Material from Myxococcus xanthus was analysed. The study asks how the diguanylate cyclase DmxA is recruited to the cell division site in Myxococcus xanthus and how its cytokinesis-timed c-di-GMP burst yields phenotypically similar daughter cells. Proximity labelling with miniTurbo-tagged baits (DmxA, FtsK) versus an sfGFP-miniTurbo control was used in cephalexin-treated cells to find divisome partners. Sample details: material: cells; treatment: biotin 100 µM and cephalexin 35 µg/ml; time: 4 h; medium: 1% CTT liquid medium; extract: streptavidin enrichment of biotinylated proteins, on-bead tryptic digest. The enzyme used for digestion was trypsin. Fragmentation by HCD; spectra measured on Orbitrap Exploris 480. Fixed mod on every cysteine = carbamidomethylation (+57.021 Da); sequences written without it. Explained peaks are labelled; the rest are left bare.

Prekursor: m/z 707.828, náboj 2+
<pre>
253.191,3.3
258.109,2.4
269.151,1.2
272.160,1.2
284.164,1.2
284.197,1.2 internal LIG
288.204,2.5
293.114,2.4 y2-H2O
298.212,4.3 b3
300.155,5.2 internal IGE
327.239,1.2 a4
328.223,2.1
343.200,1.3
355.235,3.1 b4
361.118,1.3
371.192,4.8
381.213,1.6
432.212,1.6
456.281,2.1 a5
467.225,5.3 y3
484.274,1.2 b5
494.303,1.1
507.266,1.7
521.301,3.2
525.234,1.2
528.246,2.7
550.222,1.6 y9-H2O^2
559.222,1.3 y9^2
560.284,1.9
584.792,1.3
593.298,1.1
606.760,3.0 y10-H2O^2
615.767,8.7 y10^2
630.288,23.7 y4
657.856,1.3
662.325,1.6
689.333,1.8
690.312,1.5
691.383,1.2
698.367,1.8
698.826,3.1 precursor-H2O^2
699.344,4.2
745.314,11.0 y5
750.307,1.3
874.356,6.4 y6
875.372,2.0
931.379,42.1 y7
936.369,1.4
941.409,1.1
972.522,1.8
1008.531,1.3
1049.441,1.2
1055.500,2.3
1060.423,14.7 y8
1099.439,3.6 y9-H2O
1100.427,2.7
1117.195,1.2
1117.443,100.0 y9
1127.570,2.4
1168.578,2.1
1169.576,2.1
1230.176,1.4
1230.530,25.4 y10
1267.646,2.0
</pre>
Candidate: ALIGEGEDYREY
Estimated probability: 99%
Mods: none
Calculated mass: 1413.6412 Da
Cleavages seen: 8 of 11
Source protein: Small ribosomal subunit protein bS1 (BHS09_18710, A0A4Y6CGN8)
Protein positions: 537-548
Neutral mass: 1413.641 Da
Termini: one end was not made by the enzyme
Order taken from the database: A1-L2, R10-Y12